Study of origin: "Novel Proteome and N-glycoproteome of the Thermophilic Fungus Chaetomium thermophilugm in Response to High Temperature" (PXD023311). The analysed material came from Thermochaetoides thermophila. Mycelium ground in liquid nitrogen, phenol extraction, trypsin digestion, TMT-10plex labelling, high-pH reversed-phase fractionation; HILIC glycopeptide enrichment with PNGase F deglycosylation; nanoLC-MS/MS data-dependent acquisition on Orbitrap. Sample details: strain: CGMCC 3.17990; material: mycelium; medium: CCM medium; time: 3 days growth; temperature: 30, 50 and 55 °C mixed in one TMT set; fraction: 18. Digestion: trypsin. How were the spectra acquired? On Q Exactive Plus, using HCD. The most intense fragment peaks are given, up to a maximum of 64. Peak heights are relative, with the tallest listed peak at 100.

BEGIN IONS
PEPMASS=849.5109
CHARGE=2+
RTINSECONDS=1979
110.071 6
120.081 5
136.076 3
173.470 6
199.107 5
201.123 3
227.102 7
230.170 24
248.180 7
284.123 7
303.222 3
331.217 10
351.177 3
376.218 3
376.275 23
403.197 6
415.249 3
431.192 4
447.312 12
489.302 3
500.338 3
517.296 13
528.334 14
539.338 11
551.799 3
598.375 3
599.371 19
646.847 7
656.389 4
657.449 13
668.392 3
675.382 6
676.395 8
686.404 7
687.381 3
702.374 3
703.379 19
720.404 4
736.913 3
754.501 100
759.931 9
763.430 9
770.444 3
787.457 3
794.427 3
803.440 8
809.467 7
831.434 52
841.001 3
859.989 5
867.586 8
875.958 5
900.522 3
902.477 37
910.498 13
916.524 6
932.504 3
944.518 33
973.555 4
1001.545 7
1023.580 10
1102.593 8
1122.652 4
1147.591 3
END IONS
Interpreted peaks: 376.275 [y1 +K[TMT6plex]], 447.312 [y2 +A], 657.449 [y4 +PI], 754.501 [y5 +P], 867.586 [y6 +I], 331.217 [b1 +[TMT6plex]-T], 517.296 [b2 +W], 703.379 [b3 +W], 831.434 [b4 +Q], 944.518 [b5 +I], 303.222 [a1], 489.302 [a2], 675.382 [a3], 803.440 [a4], 916.524 [a5], 841.001 [precursor-NH3²⁺], 230.170 [cleaved tag]
First choice: [TMT6plex]-TWWQIPPIAK[TMT6plex] (secure, 99%)
Modifications: a TMT 6/10/11-plex tag on the N-terminus and a TMT 6/10/11-plex tag on K10 | Bonds covered: 8 of 9 | Protein match: Homoaconitase, mitochondrial (CTHT_0069590, G0SHD0) | Observed mass: 1697.007 Da | Order taken from the database: P7-I8